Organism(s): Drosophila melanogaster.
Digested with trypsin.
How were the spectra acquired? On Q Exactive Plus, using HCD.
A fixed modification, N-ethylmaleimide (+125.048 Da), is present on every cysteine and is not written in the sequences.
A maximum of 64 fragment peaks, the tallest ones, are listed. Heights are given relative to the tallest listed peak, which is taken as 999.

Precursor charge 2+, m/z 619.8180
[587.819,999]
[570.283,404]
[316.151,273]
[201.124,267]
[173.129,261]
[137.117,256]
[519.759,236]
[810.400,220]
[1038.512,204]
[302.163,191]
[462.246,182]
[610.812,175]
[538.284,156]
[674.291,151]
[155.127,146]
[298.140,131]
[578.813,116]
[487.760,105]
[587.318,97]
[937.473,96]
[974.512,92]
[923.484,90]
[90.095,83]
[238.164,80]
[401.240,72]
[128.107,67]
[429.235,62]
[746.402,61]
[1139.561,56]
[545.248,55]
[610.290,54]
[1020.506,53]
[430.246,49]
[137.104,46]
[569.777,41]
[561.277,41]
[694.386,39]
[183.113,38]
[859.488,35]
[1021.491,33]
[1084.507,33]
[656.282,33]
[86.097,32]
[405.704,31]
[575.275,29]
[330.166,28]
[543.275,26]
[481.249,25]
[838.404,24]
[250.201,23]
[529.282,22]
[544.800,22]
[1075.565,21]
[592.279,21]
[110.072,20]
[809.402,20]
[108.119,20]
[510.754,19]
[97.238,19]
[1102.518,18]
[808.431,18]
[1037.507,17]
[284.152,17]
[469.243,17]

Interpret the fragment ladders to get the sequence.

From precursor m/z 619.8180 and charge 2+, the neutral mass comes to 1237.621 Da.

We read the y series from the C-terminus, starting from water plus a proton (19.018):
y1 155.127: +136.109 = K(+8.01)
y2 302.163: +147.036 = M(+15.99)
y4 545.248: +243.085 = a gap, perhaps D + Q, or E + N, or G + W
y5 674.291: +129.043 = E
y6 810.400: +136.109 = K(+8.01)
y7 923.484: +113.084 = L/I
y8 1038.512: +115.028 = D
y9 1139.561: +101.049 = T
Step from the last y ion to MH+: 99.07 = V

b fragments, read from the N-terminus, starting with one proton (1.007):
b2 201.124: +200.117 = a gap, perhaps L/I + S, or T + V
b3 316.151: +115.027 = D
b4 429.235: +113.084 = L/I
b6 694.386: +265.151 = a gap, perhaps H + K
b7 808.431: +114.045 = N
b8 937.473: +129.042 = E
b9 1084.507: +147.034 = M(+15.99)
What remains between the final b ion and the whole peptide (MH+, less water)? 136.11 = K(+8.01)

The matched sequence, VTDLK(+8)ENEM(ox)K(+8), has a theoretical mass of 1237.620 Da. The mass differences alone cannot distinguish L from I.

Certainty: confident
Peak annotations: {"immonium L/I": 86.097, "y1-H2O": 137.117, "y1": 155.127, "a2": 173.129, "b2-H2O": 183.113, "b2": 201.124, "y2-CH4SO": 238.164, "int LK(+8)": 250.201, "y2-H2O": 284.152, "b3-H2O": 298.140, "y2": 302.163, "b3": 316.151, "int TDL": 330.166, "a4": 401.240, "y6(2+)": 405.704, "b4": 429.235, "y7-CH4SO(2+)": 430.246, "y7(2+)": 462.246, "b8(2+)": 469.243, "y4-CH4SO": 481.249, "y8-CH4SO(2+)": 487.760, "y8-H2O(2+)": 510.754, "y8(2+)": 519.759, "y9-CH4SO(2+)": 538.284, "y4": 545.248, "y9-H2O(2+)": 561.277, "y9(2+)": 570.283, "prec-CH4SO(2+)": 587.819, "y5-CH4SO": 610.290, "prec-H2O(2+)": 610.812, "y5-H2O": 656.282, "y5": 674.291, "b6": 694.386, "y6-CH4SO": 746.402, "b7": 808.431, "y6": 810.400, "y7-CH4SO": 859.488, "y7": 923.484, "b8": 937.473, "y8-CH4SO": 974.512, "y8-H2O": 1020.506, "y8-NH3": 1021.491, "y8": 1038.512, "y9-CH4SO": 1075.565, "b9": 1084.507, "y9": 1139.561}